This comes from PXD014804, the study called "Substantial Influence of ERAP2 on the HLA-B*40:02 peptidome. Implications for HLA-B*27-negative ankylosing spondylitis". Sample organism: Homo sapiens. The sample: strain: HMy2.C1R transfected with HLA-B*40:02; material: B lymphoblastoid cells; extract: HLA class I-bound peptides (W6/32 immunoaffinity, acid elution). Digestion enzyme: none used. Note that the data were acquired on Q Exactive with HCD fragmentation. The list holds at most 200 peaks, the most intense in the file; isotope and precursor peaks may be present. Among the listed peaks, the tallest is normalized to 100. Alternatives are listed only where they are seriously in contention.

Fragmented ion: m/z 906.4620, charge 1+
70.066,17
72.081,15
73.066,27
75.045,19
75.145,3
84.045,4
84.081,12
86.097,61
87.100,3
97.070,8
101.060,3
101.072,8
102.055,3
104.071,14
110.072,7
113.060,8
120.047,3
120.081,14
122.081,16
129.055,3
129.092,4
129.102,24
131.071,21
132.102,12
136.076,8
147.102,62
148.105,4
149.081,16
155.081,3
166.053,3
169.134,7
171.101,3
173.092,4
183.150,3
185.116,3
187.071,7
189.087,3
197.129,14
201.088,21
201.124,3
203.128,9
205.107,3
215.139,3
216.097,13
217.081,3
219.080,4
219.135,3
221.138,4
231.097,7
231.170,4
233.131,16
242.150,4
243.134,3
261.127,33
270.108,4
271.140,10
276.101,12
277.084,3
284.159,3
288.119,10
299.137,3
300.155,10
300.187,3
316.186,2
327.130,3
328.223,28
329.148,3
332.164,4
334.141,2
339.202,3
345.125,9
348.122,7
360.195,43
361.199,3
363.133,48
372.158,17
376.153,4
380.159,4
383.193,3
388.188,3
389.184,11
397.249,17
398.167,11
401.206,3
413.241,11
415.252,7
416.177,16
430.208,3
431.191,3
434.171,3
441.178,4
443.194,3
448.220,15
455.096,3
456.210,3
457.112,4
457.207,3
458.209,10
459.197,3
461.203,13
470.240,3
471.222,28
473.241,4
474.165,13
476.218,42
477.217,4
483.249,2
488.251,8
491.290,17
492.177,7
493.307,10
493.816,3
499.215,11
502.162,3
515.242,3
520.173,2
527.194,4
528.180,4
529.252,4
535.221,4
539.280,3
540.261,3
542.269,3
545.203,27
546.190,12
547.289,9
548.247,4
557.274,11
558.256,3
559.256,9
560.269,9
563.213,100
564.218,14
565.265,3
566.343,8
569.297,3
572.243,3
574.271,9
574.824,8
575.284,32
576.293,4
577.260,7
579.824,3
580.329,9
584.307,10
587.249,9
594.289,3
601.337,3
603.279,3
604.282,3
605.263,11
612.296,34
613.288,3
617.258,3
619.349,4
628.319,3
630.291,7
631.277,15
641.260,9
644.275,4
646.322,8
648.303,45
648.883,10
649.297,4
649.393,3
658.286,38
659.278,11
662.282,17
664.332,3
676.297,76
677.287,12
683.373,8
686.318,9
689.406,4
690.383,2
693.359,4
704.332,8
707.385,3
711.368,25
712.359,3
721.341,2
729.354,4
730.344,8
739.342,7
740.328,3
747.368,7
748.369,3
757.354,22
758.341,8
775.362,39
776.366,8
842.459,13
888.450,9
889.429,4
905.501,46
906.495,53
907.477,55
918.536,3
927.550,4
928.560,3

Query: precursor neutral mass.
905.455 Da, where the mass equals 1 times (m/z − 1.00728).

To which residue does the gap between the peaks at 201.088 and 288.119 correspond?
The two peaks differ by 87.031; this matches serine (S), residue mass 87.032.

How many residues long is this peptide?
8 residues long.

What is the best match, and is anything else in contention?
AESQM[+15.9949]IVL [99%]

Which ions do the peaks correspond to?
72.081	Imm-V
84.045	Imm-E-H2O
86.097	Imm-L/I
87.100	Imm-L/I 13C
101.072	Imm-Q
102.055	Imm-E
132.102	y(1)
173.092	a(2)
201.088	b(2)
231.170	y(2)
288.119	b(3)
345.125	int SQM[+15.9949]-H2O
360.195	int M[+15.9949]IV
361.199	int M[+15.9949]IV 13C
363.133	int SQM[+15.9949]
389.184	int QM[+15.9949]I
398.167	b(4)-H2O
416.177	b(4)
476.218	int SQM[+15.9949]I
477.217	int SQM[+15.9949]I 13C
488.251	int QM[+15.9949]IV
491.290	y(4)
492.177	int ESQM[+15.9949]
499.215	b(5)-CH4SO
535.221	a(5)
545.203	b(5)-H2O
546.190	b(5)-NH3
563.213	b(5)
564.218	b(5) 13C
612.296	b(6)-CH4SO
619.349	y(5)
648.303	a(6)
658.286	b(6)-H2O
676.297	b(6)
711.368	b(7)-CH4SO
747.368	a(7)
748.369	a(7) 13C
757.354	b(7)-H2O
758.341	b(7)-NH3
775.362	b(7)
776.366	b(7) 13C
842.459	prec-CH4SO
888.450	prec-H2O
889.429	prec-NH3

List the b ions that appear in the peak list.
b2, b3, b4, b5, b6 and b7.

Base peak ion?
m/z 563.213 corresponds to b(5), i.e. the first 5 residues (AESQM), charge 1+.

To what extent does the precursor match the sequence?
The calculated value is m/z 906.4601, and the resulting error is +2.1 ppm.